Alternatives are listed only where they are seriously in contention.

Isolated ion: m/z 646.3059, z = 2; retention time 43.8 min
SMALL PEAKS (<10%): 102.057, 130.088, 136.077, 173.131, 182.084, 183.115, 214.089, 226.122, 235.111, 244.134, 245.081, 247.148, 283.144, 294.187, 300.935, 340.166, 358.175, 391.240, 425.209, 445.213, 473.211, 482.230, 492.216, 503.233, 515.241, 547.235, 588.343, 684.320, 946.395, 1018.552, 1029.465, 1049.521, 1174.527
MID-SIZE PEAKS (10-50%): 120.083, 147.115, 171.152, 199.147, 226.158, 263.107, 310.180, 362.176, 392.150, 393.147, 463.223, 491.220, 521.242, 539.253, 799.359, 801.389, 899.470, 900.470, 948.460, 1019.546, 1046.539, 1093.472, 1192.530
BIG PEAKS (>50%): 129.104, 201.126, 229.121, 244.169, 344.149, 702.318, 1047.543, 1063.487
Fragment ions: y1 = 182.084, y2 = 310.180, y3 = 425.209, y4 = 482.230, y5 = 539.253, y6 = 702.318, y7 = 801.389, y8 = 948.460, y9 = 1063.487, y10 = 1192.530, b2 = 229.121, b3 = 344.149, b4 = 491.220, y5-H2O = 521.242, y10-H2O = 1174.527, b4-H2O = 473.211, a2 = 201.126, a4 = 463.223, internal DF-CO = 235.111, internal DK = 244.134, internal ED = 245.081, internal FV = 247.148, internal DF = 263.107, internal GGDK = 358.175, internal DFV = 362.176, internal EDF = 392.150, internal YGGD = 393.147, imm. E = 102.057, imm. F = 120.083, imm. Y = 136.077
Candidate sequences:
#1 VEDFVYGGDKY (confident, 99%)
Matched intensity: 59% | Bonds covered: 10 of 10 | Protein's organism: Brochothrix thermosphacta | Measured neutral mass: 1290.597 Da | Order taken from the database: none

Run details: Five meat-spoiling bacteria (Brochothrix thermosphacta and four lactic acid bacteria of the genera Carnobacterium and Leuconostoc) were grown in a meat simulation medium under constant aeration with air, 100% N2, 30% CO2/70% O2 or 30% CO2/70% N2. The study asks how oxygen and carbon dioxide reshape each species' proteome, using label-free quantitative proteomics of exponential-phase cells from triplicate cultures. Conditions of this sample: material: bacterial cells; medium: meat simulation medium; time: exponential growth phase. Proteins were cut into peptides with trypsin. Fragmentation by HCD; spectra measured on Q Exactive HF-X.